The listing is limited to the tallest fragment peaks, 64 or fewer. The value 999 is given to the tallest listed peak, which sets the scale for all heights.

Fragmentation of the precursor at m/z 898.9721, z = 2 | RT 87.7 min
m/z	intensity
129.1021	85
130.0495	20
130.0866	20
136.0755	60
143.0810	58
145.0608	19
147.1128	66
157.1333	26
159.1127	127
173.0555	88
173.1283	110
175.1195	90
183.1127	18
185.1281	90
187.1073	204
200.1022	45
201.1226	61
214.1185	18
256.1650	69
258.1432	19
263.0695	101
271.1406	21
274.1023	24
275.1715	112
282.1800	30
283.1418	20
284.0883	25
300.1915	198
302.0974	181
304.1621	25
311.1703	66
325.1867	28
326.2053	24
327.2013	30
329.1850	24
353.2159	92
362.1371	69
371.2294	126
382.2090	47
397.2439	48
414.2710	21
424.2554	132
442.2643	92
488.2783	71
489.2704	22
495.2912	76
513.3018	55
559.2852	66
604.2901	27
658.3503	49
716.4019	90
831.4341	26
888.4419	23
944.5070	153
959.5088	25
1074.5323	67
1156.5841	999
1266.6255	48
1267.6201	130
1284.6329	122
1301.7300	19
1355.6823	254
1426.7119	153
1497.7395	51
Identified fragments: 175.1195: y1, 488.2783: y4, 716.4019: y6, 831.4341: y7, 944.5070: y8, 1156.5841: y10, 1284.6329: y11, 1355.6823: y12, 1426.7119: y13, 1497.7395: y14, 187.1073: b2, 300.1915: b3, 371.2294: b4, 442.2643: b5, 513.3018: b6, 1266.6255: y11-H2O, 1267.6201: y11-NH3, 282.1800: b3-H2O, 353.2159: b4-H2O, 424.2554: b5-H2O, 495.2912: b6-H2O, 159.1127: a2, 414.2710: a5, 143.0810: int. AA, 157.1333: int. LA-CO, 185.1281: int. LA, 200.1022: int. AQ, 214.1185: int. AAA, 256.1650: int. LAA, 271.1406: int. AAQ, 327.2013: int. LAAA
Candidate sequences: {"SVLAAAQPDLDLDELAR": 0.99}
Formula: C77H129N21O28
Calculated mass: 1795.9316 Da
Precursor mass error: -1.1 ppm
Bonds covered: 11 of 16
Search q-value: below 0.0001
Residues the ladder does not order: S1-V2, P8-D9, L12-D13, E14-A16

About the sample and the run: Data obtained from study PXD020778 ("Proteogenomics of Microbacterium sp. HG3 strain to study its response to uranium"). organism=Microbacterium sp. Conditions of this sample: strain: HG3. Protease: trypsin. Measurements were performed with Q Exactive HF as the instrument.